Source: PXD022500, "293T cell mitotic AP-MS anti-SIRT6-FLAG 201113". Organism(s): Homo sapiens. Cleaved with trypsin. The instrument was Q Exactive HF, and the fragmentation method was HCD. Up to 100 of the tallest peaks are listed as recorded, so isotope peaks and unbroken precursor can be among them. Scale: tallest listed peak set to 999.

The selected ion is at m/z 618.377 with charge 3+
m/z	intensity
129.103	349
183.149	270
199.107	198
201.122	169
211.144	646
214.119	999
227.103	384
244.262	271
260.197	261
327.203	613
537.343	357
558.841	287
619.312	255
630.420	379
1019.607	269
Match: [+57.0215]-VGLPLLSPEFLLTGVLK [low, 40%]
Peak annotations:
  129.103 a1
  183.149 internal LP-CO
  199.107 internal PE-CO
  201.122 internal LS
  211.144 internal LP
  214.119 b2
  227.103 internal PE
  260.197 y2
  327.203 b3
  537.343 b5
  558.841 y10 2+
  630.420 y6
  1019.607 y9